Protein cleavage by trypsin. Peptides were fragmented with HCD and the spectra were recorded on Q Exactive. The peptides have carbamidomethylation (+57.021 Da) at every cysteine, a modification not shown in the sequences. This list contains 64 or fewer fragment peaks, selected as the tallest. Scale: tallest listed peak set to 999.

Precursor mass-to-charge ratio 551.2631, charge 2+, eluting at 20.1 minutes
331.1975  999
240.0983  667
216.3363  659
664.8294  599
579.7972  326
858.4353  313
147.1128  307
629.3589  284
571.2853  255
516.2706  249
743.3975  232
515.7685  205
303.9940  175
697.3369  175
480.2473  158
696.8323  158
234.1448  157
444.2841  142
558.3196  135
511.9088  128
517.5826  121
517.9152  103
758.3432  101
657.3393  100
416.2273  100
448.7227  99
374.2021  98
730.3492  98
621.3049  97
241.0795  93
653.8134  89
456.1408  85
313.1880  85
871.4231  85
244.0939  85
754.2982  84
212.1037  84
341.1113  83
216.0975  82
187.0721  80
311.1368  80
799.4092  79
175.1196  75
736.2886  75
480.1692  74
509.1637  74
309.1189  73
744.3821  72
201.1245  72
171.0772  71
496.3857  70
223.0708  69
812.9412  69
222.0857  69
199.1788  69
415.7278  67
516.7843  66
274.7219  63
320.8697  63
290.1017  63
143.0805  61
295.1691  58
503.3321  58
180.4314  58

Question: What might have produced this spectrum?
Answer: GGEDNANLPSK
Certainty: 99%
Alternatives: nothing close

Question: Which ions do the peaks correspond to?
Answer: y3 (331.1975) | y8 (858.4353) | y1 (147.1128) | y6 (629.3589) | y7 (743.3975) | y2 (234.1448) | y4 (444.2841) | y5 (558.3196) | b5-NH3 (456.1408) | y3-H2O (313.1880) | b3 (244.0939) | b8-NH3 (754.2982) | b4-H2O (341.1113) | a3 (216.0975)

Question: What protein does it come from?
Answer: Nitric oxide-associated protein 1 (NOA1, Q32LB9), residues 296 to 306; the same sequence is also encoded elsewhere (other genes: 1).